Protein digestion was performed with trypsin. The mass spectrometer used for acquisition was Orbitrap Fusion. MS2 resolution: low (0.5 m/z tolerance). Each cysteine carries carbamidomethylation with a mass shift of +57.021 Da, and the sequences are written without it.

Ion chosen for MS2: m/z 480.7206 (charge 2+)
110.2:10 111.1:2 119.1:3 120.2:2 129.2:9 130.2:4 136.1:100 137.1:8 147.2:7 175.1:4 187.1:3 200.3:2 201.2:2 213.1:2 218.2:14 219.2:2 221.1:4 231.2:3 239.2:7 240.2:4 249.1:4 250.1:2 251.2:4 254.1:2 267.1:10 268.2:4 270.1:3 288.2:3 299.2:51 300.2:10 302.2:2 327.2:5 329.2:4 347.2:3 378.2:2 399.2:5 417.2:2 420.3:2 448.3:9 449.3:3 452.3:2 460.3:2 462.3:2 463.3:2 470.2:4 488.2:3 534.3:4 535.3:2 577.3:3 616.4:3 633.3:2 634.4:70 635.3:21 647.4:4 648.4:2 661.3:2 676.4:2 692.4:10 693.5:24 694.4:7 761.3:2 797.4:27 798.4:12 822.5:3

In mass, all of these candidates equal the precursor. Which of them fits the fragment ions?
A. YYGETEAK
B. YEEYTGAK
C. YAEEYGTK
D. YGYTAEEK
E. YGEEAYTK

YYGETEAK (A). Matching the b and y ions to the spectrum gives 9 for A, 5 for B, 4 for C, 5 for D and 4 for E.

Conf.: confident, 99%
Ions assigned: 634.4 -> y6 | 299.2 -> a2 | 797.4 -> y7 | 635.3 -> y6 M+1 | 218.2 -> y2 | 798.4 -> y7 M+1 | 448.3 -> y4 | 129.2 -> y1-H2O | 147.2 -> y1 | 399.2 -> y7²⁺ | 327.2 -> b2 | 329.2 -> y3-H2O | 347.2 -> y3 | 577.3 -> y5 | 616.4 -> y6-H2O | 449.3 -> y4 M+1